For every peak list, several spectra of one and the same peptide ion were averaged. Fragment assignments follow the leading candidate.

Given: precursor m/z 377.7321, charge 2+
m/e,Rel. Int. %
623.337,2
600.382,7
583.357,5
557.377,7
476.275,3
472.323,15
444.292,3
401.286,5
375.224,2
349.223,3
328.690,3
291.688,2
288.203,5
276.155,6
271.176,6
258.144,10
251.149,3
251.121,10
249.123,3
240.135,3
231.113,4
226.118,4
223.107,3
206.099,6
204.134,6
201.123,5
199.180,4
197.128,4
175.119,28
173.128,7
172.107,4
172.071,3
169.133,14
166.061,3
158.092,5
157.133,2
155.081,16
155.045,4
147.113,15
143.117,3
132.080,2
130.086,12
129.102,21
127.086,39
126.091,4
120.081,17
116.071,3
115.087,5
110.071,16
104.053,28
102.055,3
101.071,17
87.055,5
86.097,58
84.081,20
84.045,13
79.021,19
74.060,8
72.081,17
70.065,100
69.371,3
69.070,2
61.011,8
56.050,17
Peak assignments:
175.12 y1
288.20 y2
401.29 y3
472.32 y4
600.38 y5
349.22 y6^2+
155.08 b2
158.09 y1-NH3
271.18 y2-NH3
583.36 y5-NH3
127.09 a2
226.12 internal-PQ
70.07 immonium P
84.05 immonium Q-NH3
86.10 immonium L/I
101.07 immonium Q
Rank 1: GPQALLR [firm]
Modifications: none; Formula: C33H59N11O9; Theoretical neutral mass: 753.4497 Da; Protein: RecBCD enzyme subunit RecB (recB, P08394); Location: 189-195; Protein's organism: Escherichia coli; Order not fixed by the main ion series: none

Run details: The origin of the sample is Escherichia coli. The method of fragmentation was HCD.